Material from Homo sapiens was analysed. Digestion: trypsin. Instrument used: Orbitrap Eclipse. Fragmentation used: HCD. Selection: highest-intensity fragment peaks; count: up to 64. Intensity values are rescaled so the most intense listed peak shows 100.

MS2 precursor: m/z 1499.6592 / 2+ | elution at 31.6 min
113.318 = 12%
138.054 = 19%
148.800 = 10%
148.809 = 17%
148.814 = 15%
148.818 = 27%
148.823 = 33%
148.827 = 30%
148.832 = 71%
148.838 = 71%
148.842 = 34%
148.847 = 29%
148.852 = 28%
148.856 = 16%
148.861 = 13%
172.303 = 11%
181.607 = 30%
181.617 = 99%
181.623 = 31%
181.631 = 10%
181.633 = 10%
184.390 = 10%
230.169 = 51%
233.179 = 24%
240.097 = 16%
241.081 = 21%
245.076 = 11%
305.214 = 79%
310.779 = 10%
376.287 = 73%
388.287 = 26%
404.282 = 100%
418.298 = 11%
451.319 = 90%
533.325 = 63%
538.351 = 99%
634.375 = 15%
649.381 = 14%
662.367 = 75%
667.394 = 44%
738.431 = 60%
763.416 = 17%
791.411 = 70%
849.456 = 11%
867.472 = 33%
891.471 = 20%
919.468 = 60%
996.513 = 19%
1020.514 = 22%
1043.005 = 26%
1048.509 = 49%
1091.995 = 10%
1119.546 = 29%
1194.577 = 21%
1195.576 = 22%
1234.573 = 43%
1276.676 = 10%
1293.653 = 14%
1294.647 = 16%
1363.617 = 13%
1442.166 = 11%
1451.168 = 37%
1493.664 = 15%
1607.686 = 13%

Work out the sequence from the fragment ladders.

The 2+ precursor at m/z 1499.6592 corresponds to a neutral mass of 2997.304 Da.

y ladder from the C-terminus, baseline water + proton = 19.018:
y1 451.319: +432.301 = K(+304.21)
y2 538.351: +87.032 = S
y3 667.394: +129.043 = E
y4 738.431: +71.037 = A
y5 867.472: +129.041 = E
y6 996.513: +129.041 = E
Delta mass, final y ion to intact peptide (MH+): 2001.80 = an unassigned stretch

b ladder from the N-terminus, baseline proton = 1.007:
b1 404.282: +403.275 = V with the terminal +304.21
b2 533.325: +129.043 = E
b3 662.367: +129.042 = E
b4 791.411: +129.044 = E
b5 919.468: +128.057 = Q
b6 1048.509: +129.041 = E
b7 1119.546: +71.037 = A
b8 1234.573: +115.027 = D
b9 1363.617: +129.044 = E
b11 1607.686: +244.069 = perhaps D + E, or M(+15.99) + P (order unknown)

b 1607.686 plus y 996.513 differs from the neutral mass plus two protons by 395.12 = an unassigned stretch

These singly charged ions give only part of the sequence: [+304.2071]-VEEEQEADE[244.069 Da][395.12 Da]EEAESK[+304.2071].

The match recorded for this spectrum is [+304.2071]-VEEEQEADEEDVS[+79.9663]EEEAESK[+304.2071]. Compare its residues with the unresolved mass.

ED accounts for the 244.069 gap (calc. 244.070).
VS[+79.9663]E accounts for the 395.12 gap (calc. 395.109).
Total: 2997.300 Da calculated, 2997.304 Da from the precursor.

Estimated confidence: near certain, 99%
Marked peaks: b_1 404.282 | y_2 538.351 | y_1 451.319 | tag ion 305.214 | b_3 662.367 | a_1 376.287 | b_4 791.411 | b_2 533.325 | b_5 919.468 | y_4 738.431 | b_6 1048.509 | y_3 667.394 | b_8 1234.573 | y_5 867.472 | b_7 1119.546 | a_6 1020.514 | y_8-H3PO4 13C 1195.576 | y_8-H3PO4 1194.577 | a_5 891.471 | y_6 996.513 | a_4 763.416 | y_9-H3PO4 13C 1294.647 | a_3 634.375 | y_9-H3PO4 1293.653 | y_3-H2O 649.381 | b_11 1607.686 | b_9 1363.617 | y_5-H2O 849.456 | int(DE) 245.076